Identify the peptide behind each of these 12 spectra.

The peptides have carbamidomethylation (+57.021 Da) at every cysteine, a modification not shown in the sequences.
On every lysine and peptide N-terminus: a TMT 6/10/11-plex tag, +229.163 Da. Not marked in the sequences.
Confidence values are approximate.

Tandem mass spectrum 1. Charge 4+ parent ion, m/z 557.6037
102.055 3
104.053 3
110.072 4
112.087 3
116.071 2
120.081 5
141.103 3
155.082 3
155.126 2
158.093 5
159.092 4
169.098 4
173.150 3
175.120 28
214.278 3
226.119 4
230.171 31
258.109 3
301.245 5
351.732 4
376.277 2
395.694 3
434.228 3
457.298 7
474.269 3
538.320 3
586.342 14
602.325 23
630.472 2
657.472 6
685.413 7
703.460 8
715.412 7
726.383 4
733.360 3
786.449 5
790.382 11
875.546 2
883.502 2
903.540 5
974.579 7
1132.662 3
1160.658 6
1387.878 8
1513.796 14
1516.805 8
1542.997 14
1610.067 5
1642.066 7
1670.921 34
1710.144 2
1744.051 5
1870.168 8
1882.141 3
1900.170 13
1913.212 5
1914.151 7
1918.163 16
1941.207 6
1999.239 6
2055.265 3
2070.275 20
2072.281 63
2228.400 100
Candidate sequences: {"VQEVPKLKVCALR": "90%"}
Precursor mass error: +0.1 ppm
Matched intensity: 22%
Protein's organism: Homo sapiens
Residues whose order the peaks leave open: V1-Q2, P5-K8, V9-L12
Peak labels:
230.17	whole tag
175.12	y(1)
586.34	b(3)
1543.00	y(9)
685.41	b(4)
1642.07	y(10)
457.30	b(2)
301.25	a(1)
158.09	y(1)-NH3
1610.07	b(8)
1882.14	y(12)-NH3
112.09	imm(R-NH3)
102.06	imm(E)

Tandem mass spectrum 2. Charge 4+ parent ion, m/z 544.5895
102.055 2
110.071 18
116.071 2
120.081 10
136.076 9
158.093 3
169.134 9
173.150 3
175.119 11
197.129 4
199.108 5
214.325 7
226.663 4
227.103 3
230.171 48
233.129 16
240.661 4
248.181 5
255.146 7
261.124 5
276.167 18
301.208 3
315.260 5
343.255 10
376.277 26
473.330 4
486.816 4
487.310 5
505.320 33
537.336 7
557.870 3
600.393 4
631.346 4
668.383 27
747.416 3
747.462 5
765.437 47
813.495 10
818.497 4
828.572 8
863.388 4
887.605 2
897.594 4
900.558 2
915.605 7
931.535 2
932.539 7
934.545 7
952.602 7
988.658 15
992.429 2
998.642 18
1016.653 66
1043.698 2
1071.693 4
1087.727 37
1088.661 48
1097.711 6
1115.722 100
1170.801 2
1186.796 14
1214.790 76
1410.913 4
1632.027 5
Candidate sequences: {"ALGKSTVVPVPYEK": "99%"}
Precursor mass error: +0.3 ppm
Matched intensity: 70%
Protein's organism: Homo sapiens
Residues whose order the peaks leave open: L2-K4, P9-V10
Peak labels:
1115.72	b(7)
1214.79	b(8)
1016.65	b(6)
230.17	whole tag
765.44	y(4)
1087.73	a(7)
505.32	y(2)
668.38	y(3)
376.28	y(1)
998.64	b(6)-H2O
233.13	int. PY-CO
988.66	a(6)
1186.80	a(8)
169.13	int. VP-CO
136.08	imm(Y)
828.57	b(4)
915.61	b(5)
1097.71	b(7)-H2O
261.12	int. PY
487.31	y(2)-H2O
897.59	b(5)-H2O
1410.91	b(10)
197.13	int. VP
301.21	b(1)
102.06	imm(E)
887.61	a(5)

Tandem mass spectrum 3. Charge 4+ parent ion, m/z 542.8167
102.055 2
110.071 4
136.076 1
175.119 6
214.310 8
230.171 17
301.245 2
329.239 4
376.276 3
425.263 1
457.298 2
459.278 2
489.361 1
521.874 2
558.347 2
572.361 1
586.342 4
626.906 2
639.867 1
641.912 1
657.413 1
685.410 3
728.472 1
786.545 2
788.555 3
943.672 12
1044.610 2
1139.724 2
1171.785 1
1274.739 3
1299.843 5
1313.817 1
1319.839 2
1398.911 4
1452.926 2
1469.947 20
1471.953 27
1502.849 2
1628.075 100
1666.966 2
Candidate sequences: {"QTISEKEVELQHIR": "90%"}
Precursor mass error: +0.5 ppm
Matched intensity: 14%
Protein's organism: Homo sapiens
Residues whose order the peaks leave open: Q1-T2, S4-E7, V8-E9, L10-Q11, H12-I13
Peak labels:
230.17	whole tag
175.12	y(1)
110.07	imm(H)
1274.74	b(7)
459.28	b(2)
102.06	imm(E)
1502.85	b(9)
425.26	y(3)
572.36	b(3)

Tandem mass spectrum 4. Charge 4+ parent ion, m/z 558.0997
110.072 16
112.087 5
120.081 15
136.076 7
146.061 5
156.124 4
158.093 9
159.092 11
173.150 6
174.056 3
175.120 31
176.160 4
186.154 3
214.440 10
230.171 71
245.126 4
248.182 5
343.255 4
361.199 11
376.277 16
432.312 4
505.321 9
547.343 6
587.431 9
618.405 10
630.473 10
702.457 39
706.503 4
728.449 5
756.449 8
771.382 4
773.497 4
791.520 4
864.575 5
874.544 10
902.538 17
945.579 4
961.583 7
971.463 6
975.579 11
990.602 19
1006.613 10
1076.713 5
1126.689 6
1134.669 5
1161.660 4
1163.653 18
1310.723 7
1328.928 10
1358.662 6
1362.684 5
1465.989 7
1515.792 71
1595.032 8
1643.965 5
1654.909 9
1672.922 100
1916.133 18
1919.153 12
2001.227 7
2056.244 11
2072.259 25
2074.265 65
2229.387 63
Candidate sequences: {"KFGTNFTKLEK": "90%"}
Precursor mass error: -0.3 ppm
Matched intensity: 24%
Protein's organism: Homo sapiens
Residues whose order the peaks leave open: F2-G3, T4-N5, T7-K8
Peak labels:
230.17	whole tag
2229.39	p
376.28	y(1)
120.08	imm(F)
618.41	y(3)
1006.61	b(5)
505.32	y(2)
587.43	b(1)
1076.71	y(5)
706.50	a(2)
791.52	b(3)

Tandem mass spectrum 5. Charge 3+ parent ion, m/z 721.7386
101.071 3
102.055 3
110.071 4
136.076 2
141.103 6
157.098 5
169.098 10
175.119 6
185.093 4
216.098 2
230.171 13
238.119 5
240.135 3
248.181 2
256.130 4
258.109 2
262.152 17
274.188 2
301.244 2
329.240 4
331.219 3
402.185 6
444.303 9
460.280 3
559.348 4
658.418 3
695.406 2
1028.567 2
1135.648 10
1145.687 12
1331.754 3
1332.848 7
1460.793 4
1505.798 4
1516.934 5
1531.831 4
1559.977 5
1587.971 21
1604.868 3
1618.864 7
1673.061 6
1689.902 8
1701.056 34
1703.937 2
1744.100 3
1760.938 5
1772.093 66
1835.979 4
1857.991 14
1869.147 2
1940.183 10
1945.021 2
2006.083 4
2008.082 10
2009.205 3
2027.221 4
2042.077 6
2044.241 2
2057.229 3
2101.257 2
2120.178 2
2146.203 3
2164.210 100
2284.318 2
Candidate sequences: {"VMVVGPTDVGKSTVCR": "90%"}
Precursor mass error: -0.8 ppm
Matched intensity: 11%
Protein's organism: Homo sapiens
Residues whose order the peaks leave open: G5-D8, V9-C15
Peak labels:
230.17	whole tag
1135.65	y(8)
175.12	y(1)
1505.80	y(12)
559.35	b(3)
329.24	b(1)
658.42	b(4)
460.28	b(2)
1604.87	y(13)
1028.57	b(8)
301.24	a(1)
1703.94	y(14)

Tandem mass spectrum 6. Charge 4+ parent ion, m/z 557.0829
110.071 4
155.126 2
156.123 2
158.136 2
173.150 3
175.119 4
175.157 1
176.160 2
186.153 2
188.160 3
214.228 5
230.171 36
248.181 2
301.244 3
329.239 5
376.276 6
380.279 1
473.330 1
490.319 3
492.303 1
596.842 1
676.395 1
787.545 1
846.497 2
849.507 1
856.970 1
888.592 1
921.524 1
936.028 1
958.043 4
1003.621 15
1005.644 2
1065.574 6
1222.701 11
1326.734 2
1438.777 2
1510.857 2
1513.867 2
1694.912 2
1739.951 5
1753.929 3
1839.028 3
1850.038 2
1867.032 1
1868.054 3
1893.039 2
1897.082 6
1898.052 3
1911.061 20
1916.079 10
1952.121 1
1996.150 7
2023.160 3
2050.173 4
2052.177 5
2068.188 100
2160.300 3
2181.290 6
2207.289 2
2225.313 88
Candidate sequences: {"VTKTDGCTGKNK": "90%"}
Precursor mass error: +0.2 ppm
Matched intensity: 43%
Protein's organism: Homo sapiens
Residues whose order the peaks leave open: T2-K3, G6-C7, T8-K10
Peak labels:
2225.31	p
230.17	whole tag
1003.62	b(5)
1222.70	y(7)
1897.08	y(11)
376.28	y(1)
329.24	b(1)
301.24	a(1)
490.32	y(2)
1005.64	y(5)
1850.04	b(11)
1438.78	y(9)
787.55	b(3)
888.59	b(4)

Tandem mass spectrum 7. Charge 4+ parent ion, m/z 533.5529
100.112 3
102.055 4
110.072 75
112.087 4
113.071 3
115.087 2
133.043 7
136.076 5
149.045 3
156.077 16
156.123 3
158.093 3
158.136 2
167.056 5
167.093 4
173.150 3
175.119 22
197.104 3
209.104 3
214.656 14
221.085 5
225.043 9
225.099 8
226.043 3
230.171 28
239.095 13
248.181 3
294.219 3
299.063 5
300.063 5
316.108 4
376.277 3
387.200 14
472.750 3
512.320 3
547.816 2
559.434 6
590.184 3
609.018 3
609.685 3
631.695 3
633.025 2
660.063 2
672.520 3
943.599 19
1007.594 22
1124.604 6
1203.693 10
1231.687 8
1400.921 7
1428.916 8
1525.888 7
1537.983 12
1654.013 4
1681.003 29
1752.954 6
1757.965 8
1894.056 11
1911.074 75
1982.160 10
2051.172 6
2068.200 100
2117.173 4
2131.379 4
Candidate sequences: {"KLQDQKHDM(ox)ER": "99%"}
Precursor mass error: +0.0 ppm
Matched intensity: 34%
Protein's organism: Homo sapiens
Residues whose order the peaks leave open: L2-D4, Q5-K6, H7-D8, M9-E10
Peak labels:
110.07	imm(H)
1681.00	b(8)
230.17	whole tag
175.12	y(1)
943.60	b(4)
387.20	y(3)-CH4SO
1428.92	b(6)
1400.92	a(6)
1124.60	y(7)-CH4SO
559.43	a(1)
112.09	imm(R-NH3)
102.06	imm(E)
294.22	b(1)++
672.52	a(2)
158.09	y(1)-NH3

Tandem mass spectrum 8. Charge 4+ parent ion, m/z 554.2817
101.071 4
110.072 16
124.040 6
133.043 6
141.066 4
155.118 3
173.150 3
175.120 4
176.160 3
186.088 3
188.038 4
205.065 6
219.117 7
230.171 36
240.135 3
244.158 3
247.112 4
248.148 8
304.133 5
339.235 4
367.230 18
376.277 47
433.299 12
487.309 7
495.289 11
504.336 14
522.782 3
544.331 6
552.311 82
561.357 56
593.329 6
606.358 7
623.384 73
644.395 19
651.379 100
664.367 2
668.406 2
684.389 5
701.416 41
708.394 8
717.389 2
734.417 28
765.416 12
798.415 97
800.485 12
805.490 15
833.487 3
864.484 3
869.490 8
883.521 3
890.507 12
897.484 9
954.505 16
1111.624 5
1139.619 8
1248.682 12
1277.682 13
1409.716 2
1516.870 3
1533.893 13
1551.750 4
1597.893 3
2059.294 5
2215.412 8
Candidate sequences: {"VHSGERPFHCNACGK": "90%"}
Precursor mass error: -0.5 ppm
Matched intensity: 15%
Protein's organism: Homo sapiens
Residues whose order the peaks leave open: V1-F8, H9-N11
Peak labels:
376.28	y(1)
230.17	whole tag
110.07	imm(H)
433.30	y(2)
1139.62	b(8)
593.33	y(3)
133.04	imm(C(cam))
1111.62	a(8)
664.37	y(4)

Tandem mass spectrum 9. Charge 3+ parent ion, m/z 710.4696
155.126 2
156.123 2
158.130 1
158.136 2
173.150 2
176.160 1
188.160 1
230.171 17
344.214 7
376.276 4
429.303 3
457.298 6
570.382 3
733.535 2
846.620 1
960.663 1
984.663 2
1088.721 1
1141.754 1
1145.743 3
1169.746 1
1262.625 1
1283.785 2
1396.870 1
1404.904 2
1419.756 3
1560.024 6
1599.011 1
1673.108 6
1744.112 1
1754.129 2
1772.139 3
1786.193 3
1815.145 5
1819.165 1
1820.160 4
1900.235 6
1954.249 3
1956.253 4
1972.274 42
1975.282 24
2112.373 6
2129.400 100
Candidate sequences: {"NIIGKGGANIKK": "99%"}
Precursor mass error: +0.1 ppm
Matched intensity: 60%
Protein's organism: Homo sapiens
Residues whose order the peaks leave open: G4-K5, G7-A8
Peak labels:
2129.40	p
230.17	whole tag
344.21	b(1)
1560.02	y(9)
1673.11	y(10)
457.30	b(2)
376.28	y(1)
1145.74	y(7)
429.30	a(2)
1786.19	y(11)
570.38	b(3)
1283.79	b(9)
984.66	b(5)
733.54	y(2)
1754.13	b(11)
960.66	y(4)
846.62	y(3)
1141.75	a(8)
1169.75	b(8)
1396.87	b(10)
1088.72	y(6)

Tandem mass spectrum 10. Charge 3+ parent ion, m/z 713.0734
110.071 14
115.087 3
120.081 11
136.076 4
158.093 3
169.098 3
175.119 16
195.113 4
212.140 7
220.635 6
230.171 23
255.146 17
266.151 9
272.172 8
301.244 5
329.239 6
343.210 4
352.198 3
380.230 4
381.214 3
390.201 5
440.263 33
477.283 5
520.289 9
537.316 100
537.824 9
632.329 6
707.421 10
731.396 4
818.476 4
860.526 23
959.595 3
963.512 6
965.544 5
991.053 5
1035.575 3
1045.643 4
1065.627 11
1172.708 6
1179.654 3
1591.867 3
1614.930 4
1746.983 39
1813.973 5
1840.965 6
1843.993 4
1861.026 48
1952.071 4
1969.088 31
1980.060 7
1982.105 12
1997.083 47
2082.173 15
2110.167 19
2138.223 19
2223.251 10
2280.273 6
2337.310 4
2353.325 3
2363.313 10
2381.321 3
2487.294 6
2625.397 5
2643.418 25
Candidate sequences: {"CIEVLIDKQYIER": "90%"}
Precursor mass error: -1.6 ppm
Matched intensity: 10%
Protein's organism: Homo sapiens
Residues whose order the peaks leave open: I2-E3, L5-D7, K8-E12
Peak labels:
230.17	whole tag
175.12	y(1)
1065.63	y(6)
632.33	b(3)
390.20	b(1)
731.40	b(4)
136.08	imm(Y)
158.09	y(1)-NH3

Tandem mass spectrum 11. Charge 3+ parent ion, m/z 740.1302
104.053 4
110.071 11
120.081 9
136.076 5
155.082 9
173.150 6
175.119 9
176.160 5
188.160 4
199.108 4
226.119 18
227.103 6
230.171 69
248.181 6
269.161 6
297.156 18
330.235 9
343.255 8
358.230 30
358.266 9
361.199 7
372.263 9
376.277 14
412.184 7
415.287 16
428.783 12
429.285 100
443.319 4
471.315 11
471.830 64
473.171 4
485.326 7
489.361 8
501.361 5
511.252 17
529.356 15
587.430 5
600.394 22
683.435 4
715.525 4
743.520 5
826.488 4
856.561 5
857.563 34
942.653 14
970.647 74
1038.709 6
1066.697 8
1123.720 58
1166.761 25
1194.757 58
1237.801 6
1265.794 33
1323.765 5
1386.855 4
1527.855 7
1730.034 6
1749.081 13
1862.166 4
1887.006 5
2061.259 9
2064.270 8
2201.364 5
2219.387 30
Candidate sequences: {"QLPLKFSNTLELK": "90%"}
Precursor mass error: -0.8 ppm
Matched intensity: 20%
Protein's organism: Homo sapiens
Residues whose order the peaks leave open: P3-K5, F6-N8, T9-E11
Peak labels:
230.17	whole tag
358.23	b(1)
600.39	y(3)-H2O
376.28	y(1)
471.32	b(2)
330.24	a(1)
120.08	imm(F)
358.27	y(1)-H2O
489.36	y(2)
1038.71	b(5)
1730.03	b(11)
443.32	a(2)
1386.86	b(8)

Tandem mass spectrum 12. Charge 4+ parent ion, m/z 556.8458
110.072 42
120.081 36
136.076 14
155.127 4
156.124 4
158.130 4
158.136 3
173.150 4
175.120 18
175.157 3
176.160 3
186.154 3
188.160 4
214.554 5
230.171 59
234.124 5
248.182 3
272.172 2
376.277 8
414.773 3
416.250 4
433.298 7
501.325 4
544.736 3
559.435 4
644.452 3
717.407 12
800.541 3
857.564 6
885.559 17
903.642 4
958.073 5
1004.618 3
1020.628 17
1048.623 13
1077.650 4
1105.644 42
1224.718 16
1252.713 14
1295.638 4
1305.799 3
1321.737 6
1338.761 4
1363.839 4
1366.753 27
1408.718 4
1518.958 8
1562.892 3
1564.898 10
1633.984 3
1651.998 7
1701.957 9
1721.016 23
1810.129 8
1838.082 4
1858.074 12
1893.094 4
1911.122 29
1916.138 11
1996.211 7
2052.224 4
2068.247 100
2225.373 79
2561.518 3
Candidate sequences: {"WFKGNTELKGK": "90%"}
Precursor mass error: -0.5 ppm
Matched intensity: 16%
Protein's organism: Homo sapiens
Residues whose order the peaks leave open: F2-E7, L8-K9
Peak labels:
230.17	whole tag
120.08	imm(F)
376.28	y(1)
433.30	y(2)
1321.74	b(7)
416.25	b(1)
903.64	y(4)

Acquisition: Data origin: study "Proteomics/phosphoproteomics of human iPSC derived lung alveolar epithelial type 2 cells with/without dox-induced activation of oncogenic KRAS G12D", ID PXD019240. Organism of origin: Homo sapiens. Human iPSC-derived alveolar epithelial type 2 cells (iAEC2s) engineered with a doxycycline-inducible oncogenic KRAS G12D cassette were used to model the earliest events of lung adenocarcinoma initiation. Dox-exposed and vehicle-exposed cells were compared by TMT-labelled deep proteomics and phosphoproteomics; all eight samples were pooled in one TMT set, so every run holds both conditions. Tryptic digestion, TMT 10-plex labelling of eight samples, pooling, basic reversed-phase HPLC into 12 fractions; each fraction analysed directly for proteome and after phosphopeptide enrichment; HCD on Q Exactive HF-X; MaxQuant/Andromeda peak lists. Digestion was done with trypsin. The mass spectrometer used for acquisition was Q Exactive HF-X. Multiply charged fragments may be listed at their singly charged m/z, since the data were charge-deconvoluted.